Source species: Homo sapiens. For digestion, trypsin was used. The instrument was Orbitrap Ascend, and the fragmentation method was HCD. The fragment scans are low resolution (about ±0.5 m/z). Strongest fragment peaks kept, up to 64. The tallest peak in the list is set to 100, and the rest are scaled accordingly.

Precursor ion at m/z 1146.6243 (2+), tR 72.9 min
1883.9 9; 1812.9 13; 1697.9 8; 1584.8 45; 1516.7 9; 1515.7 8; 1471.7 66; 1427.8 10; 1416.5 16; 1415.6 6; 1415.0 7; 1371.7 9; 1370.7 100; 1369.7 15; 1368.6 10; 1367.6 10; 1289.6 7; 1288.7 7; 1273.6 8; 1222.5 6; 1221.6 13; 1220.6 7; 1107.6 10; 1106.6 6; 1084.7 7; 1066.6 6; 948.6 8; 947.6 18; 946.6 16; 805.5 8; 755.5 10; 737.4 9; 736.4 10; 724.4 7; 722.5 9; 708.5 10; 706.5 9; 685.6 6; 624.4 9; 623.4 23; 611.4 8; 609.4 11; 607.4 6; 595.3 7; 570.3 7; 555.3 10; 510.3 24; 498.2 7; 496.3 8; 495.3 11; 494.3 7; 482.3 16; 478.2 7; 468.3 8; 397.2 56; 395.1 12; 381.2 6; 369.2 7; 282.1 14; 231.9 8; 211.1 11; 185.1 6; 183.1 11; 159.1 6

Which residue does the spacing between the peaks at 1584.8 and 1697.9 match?
The gap is 113.1, which matches leucine or isoleucine (L/I), residue mass 113.1.

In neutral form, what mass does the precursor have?
The expression (m/z − 1.00728) × 2 evaluates to 2291.234 Da.

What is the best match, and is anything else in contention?
- VVPLADIITPNQFEAELLSGR[Label:13C(6)15N(4)]	firm, 99%

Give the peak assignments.
mz,ion
1370.7,y12
1471.7,y13
1584.8,y14
1812.9,y16
755.5,y7
708.5,b7
555.3,y5
736.4,y13^2
1883.9,y17
1371.7,y12 iso1
1697.9,y15
1273.6,y11
595.3,b6
185.1,y1
381.2,a4